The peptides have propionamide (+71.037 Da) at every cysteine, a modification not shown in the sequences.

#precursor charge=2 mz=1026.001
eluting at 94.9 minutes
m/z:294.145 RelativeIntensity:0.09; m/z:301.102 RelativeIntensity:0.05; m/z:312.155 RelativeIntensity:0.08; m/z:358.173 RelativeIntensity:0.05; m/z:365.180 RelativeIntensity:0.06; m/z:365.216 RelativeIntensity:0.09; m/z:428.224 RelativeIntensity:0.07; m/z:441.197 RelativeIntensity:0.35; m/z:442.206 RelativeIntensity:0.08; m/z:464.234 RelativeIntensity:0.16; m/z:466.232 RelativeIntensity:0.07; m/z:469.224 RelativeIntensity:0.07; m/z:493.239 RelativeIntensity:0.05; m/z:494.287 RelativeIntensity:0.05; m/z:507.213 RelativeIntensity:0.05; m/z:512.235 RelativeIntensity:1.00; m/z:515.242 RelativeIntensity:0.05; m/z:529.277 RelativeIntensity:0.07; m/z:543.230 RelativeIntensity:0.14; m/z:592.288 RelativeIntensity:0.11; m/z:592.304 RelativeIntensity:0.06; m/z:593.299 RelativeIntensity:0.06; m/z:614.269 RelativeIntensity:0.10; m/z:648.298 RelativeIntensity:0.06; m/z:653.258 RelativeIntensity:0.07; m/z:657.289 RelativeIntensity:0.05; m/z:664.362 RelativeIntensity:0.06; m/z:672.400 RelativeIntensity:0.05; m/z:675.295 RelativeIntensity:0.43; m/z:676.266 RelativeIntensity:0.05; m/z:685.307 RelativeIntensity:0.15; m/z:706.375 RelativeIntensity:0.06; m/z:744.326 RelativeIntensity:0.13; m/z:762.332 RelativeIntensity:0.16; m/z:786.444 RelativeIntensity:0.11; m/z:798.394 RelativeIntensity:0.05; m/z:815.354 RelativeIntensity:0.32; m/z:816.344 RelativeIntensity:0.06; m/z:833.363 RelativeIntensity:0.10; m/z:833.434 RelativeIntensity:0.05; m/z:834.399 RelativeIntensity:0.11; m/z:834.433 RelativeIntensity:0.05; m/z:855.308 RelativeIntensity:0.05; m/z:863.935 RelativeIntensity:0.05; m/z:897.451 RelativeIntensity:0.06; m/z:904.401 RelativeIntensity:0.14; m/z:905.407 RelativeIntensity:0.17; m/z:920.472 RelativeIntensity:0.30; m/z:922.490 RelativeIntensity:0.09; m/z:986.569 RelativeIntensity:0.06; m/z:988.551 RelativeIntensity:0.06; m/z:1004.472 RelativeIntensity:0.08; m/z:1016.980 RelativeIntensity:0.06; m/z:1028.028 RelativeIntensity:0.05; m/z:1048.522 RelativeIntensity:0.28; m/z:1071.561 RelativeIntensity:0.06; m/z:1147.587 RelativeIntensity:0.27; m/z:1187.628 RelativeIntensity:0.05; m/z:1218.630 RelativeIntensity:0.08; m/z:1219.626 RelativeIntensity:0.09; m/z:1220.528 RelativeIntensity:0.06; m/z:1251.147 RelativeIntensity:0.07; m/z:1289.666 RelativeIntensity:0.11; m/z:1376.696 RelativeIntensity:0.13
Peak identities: 294.145: b3-H2O; 312.155: b3; 441.197: b4; 464.234: y3; 512.235: b5; 592.288: y4; 657.289: b6-H2O; 675.295: b6; 744.326: b7-H2O; 762.332: b7; 815.354: b8-H2O; 816.344: b8-NH3; 833.363: b8; 833.434: y6; 834.433: y6 isotope; 904.401: b9; 920.472: y7; 1016.980: precursor-H2O 2+; 1048.522: y8; 1147.587: y9; 1218.630: y10; 1219.626: y10 isotope; 1289.666: y11; 1376.696: y12
What it could be: {"(-17.03)-QTVEAYSAAVQSQLQWMK": "high, 99%"}
PTMs: cyclisation to pyroglutamate on the N-terminus
Elemental formula: C91H139N23O29S
Matched intensity: 62%
Bond coverage: 12 of 17
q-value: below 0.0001
Source protein: Microtubule-actin cross-linking factor 1, isoforms 1/2/3/4/5 (MACF1, Q9UPN3)
Neutral mass: 2049.987 Da

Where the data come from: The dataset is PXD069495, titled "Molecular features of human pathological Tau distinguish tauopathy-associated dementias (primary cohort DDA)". The sample originates from Homo sapiens. Sample conditions: material: cerebral cortex; clinical group: chronic traumatic encephalopathy; extract: sarkosyl-insoluble fraction. The peptides come from proteins digested with trypsin. The mass spectrometer used for acquisition was timsTOF Pro.